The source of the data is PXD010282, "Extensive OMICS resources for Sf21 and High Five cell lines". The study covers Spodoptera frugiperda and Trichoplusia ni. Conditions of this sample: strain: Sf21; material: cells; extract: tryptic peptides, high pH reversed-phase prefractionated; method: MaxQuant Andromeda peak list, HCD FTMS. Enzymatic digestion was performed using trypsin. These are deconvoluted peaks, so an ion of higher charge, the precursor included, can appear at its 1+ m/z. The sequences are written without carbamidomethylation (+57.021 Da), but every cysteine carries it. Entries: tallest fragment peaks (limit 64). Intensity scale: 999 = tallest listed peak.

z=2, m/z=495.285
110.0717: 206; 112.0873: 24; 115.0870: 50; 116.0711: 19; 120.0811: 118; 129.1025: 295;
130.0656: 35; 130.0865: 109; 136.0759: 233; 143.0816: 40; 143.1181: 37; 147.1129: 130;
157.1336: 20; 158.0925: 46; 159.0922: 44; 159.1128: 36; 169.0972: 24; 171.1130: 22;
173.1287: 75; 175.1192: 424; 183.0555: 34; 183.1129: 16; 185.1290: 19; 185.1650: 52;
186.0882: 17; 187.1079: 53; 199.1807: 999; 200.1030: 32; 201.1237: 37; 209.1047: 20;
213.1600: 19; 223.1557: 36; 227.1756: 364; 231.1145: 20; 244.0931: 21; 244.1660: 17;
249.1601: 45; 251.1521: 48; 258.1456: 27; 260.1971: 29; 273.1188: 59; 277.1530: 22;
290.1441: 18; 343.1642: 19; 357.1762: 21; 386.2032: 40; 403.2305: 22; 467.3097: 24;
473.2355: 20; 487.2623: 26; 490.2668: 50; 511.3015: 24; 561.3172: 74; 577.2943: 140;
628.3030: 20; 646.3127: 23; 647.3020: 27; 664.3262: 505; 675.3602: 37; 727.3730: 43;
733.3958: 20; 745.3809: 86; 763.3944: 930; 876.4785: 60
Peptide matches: {"LIVSSSLDR": 0.99}
Modifications: none | Elemental formula: C42H76N12O15 | Calculated monoisotopic mass: 988.5553 Da | Intensity explained: 67% | Bonds covered: 8 of 8 | Neutral mass: 988.555 Da | Stretches of unproven order: none
Assignments:
199.1807,a2
763.3944,y7
664.3262,y6
175.1192,y1
227.1756,b2
577.2943,y5
745.3809,y7-H2O
173.1287,internal SL-CO
876.4785,y8
273.1188,y2-NH3
187.1079,internal VS
185.1650,internal IV-CO
490.2668,y4
158.0925,y1-NH3
386.2032,y3-NH3
201.1237,internal SL
159.1128,internal VS-CO
647.3020,y6-NH3
112.0873,immonium R-NH3
169.0972,internal VS-H2O
646.3127,y6-H2O
403.2305,y3
473.2355,y4-NH3
213.1600,internal IV
290.1441,y2
183.1129,internal SL-H2O